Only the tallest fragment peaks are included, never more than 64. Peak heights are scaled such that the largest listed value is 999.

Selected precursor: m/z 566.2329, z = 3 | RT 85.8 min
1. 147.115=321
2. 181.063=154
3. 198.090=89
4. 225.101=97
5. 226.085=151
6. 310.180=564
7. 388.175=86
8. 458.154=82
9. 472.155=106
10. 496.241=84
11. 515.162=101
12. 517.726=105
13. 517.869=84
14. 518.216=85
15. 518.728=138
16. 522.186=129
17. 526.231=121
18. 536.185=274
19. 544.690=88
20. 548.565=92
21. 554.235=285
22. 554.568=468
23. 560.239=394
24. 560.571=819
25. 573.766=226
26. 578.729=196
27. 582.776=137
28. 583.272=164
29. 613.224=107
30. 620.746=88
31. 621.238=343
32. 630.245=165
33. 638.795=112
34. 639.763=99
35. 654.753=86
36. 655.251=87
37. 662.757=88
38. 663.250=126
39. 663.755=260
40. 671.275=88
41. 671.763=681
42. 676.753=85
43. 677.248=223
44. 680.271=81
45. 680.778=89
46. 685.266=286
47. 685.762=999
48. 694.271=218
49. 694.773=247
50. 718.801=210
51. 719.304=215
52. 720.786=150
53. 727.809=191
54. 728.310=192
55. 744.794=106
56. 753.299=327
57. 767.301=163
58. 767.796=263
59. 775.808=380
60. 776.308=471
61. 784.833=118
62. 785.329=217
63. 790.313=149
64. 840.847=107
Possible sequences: {"QNC(+58.01)ELFEQLGEYK, carrying a calcium ion in place of two protons (+37.947 Da) at an undetermined site": "probable, 90%"}
Protein's organism: Homo sapiens
Measured neutral mass: 1695.677 Da
What each peak is: 560.57: prec-NH3(3+), 310.18: y2, 776.31: y12-NH3(2+), 560.24: prec-H2O(3+), 147.12: y1, 573.77: y9-H2O(2+), 785.33: y12(2+) isotope, 719.30: y11-H2O(2+) isotope, 718.80: y11-H2O(2+), 728.31: y11(2+) isotope, 727.81: y11(2+), 226.09: b2-NH3, 582.78: y9(2+), 526.23: y8(2+), 784.83: y12(2+), 515.16: b4-H2O, 225.10: b2-H2O, 496.24: y4

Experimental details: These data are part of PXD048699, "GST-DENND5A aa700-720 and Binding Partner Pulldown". The biological material was derived from Rattus norvegicus. Digestion of the proteins employed trypsin. The instrument in this experiment was Orbitrap Fusion.